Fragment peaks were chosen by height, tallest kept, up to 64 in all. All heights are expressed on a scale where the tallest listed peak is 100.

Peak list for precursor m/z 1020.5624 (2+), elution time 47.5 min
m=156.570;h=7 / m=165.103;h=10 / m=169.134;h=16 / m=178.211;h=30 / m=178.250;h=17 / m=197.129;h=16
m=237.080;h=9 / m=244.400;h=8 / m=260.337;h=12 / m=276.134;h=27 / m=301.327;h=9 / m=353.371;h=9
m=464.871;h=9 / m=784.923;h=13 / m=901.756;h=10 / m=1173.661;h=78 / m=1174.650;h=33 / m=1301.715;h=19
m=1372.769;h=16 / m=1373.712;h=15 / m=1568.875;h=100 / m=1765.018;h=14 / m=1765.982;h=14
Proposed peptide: FQPVPVAQPTATDTVSILR 90%
Formula: C92H150N24O28 | Theoretical neutral mass: 2039.1051 Da | Error: +2.5 ppm | Share of listed intensity explained: 61% | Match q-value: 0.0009 | Protein: Uncharacterized protein (I4F81_002829, A0ACC3BR67) | Order taken from the database: F1-Q2, P3-V4, P5-V6, P9-R19
Peak labels: 169.134 is PV-CO internal, 197.129 is PV internal, 276.134 is b2, 784.923 is y15^2, 1173.661 is y11, 1301.715 is y12, 1372.769 is y13, 1568.875 is y15, 1765.018 is y17

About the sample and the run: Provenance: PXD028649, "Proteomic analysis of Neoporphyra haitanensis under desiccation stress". The sample material stems from Pyropia haitanensis. The study asks how the intertidal red alga Neoporphyra haitanensis responds at the protein level to desiccation and rehydration cycling. Thalli were air-dried to set relative water contents and then rehydrated. These runs compare fully hydrated thalli with thalli dried to 5% relative water content, using label-free proteomics. Recorded for this sample: material: thalli; treatment: hydrated (control). Digestion enzyme: trypsin. The instrument in this experiment was Orbitrap Fusion Lumos; ions were fragmented by HCD.